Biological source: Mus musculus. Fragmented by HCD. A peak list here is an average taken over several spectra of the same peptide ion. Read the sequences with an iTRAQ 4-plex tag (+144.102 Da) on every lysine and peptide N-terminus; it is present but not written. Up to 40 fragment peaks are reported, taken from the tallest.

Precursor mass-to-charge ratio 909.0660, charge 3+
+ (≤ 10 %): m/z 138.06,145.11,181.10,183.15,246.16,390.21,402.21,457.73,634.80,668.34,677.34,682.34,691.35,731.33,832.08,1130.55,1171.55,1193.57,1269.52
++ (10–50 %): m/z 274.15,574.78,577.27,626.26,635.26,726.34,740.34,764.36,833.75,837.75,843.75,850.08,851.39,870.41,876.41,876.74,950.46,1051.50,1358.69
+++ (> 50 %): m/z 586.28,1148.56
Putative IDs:
1. EQGT[Phospho]ESRSST[Phospho]PLPTVSSSAENTR (30%)
2. EQGTES[Phospho]RSST[Phospho]PLPTVSSSAENTR (15%)
3. EQGT[Phospho]ESRS[Phospho]STPLPTVSSSAENTR (15%)
4. EQGT[Phospho]ESRSS[Phospho]TPLPTVSSSAENTR (10%)
The fragments leave the site open.
Assignments (top candidate): tag ion at 145.11; a1 at 246.16; b1 at 274.15; y3 at 390.21; b2 at 402.21; b7-H3PO4++ at 457.73; y11++ at 574.78; b10-H3PO4++ at 635.26; b12-H3PO4++ at 740.34; y7 at 764.36; y8 at 851.39; parent-H3PO4+++ at 876.41; parent-H3PO4+++ isotope at 876.74; y9 at 950.46; y10 at 1051.50; y11-H2O at 1130.55; y11 at 1148.56; b10-H3PO4 at 1269.52; y13 at 1358.69